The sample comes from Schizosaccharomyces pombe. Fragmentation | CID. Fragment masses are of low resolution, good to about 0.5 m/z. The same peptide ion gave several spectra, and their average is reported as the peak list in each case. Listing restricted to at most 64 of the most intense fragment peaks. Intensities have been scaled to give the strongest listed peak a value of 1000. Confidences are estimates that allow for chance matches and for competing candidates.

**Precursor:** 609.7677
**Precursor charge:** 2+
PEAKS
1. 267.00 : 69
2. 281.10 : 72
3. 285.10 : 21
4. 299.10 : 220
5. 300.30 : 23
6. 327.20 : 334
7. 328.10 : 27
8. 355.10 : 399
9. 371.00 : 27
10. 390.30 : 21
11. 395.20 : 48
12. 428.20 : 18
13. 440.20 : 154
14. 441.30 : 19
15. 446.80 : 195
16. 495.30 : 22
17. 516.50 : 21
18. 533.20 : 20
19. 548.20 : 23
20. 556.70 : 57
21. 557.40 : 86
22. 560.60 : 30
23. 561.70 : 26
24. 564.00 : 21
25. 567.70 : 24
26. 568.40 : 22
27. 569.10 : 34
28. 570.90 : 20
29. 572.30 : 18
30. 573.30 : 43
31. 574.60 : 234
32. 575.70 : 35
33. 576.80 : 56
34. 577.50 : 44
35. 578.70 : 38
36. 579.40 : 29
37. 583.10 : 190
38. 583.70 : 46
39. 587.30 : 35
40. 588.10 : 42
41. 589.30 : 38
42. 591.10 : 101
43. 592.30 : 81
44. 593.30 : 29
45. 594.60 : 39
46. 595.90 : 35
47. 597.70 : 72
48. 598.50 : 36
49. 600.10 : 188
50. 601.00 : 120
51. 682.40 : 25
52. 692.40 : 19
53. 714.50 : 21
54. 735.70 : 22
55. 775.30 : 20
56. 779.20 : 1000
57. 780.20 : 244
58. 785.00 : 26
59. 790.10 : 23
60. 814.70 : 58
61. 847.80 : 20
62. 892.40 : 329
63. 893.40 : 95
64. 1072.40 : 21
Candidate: YYLPSC(+57.02)GAC(+57.02)K (probable)
Modifications: carbamidomethylation on C6 and carbamidomethylation on C9 | Explained intensity: 48% | Order not shown by the fragments: S5-C9
Marked peaks: y6 = 682.40, y7 = 779.20, y8 = 892.40, y8(2+) = 446.80, b2 = 327.20, b3 = 440.20, b9 = 1072.40, a2 = 299.10, b3 M+1 = 441.30, y7 M+1 = 780.20, y8 M+1 = 893.40